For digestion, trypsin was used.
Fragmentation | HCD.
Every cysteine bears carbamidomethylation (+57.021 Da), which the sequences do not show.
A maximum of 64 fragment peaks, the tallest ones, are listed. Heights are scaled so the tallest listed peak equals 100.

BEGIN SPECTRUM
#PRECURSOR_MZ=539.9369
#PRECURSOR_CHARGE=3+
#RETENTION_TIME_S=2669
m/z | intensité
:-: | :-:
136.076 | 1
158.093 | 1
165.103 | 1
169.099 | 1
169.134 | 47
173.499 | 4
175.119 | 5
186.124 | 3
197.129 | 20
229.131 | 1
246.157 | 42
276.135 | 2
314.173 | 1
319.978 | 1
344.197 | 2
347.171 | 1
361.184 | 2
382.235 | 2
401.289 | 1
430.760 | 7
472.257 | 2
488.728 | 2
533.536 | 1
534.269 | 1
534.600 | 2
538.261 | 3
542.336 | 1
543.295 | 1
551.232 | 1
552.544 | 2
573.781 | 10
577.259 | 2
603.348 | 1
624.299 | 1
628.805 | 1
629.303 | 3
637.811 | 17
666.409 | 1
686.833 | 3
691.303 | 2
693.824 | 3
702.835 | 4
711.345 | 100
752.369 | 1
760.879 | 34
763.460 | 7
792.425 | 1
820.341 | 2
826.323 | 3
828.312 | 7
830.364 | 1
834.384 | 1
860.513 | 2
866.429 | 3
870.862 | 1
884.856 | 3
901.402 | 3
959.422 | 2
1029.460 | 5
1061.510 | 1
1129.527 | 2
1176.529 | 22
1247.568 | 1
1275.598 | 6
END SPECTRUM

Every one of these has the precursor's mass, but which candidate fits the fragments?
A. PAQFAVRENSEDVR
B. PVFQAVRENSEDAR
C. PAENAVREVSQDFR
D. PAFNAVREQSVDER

PVFQAVRENSEDAR (B).

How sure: near certain
Explained peaks: {"y12(2+)": 711.35, "a2": 169.13, "y2": 246.16, "y13(2+)": 760.88, "b2": 197.13, "y11(2+)": 637.81, "y10(2+)": 573.78, "y1": 175.12, "y12-17(2+)": 702.84, "y9(2+)": 538.26, "b12(2+)": 686.83, "b3": 344.20, "int. FQ": 276.14, "y3": 361.18, "y10-17": 1129.53, "y7": 820.34, "y8(2+)": 488.73, "y5": 577.26, "y8-17": 959.42, "parent-17(3+) iso1": 534.60, "b4": 472.26, "y6": 691.30, "int. FQA": 347.17, "y2-17": 229.13, "y13-17(2+)": 752.37, "parent-17(3+)": 534.27, "b5": 543.30, "y11-18(2+)": 628.81, "y1-17": 158.09}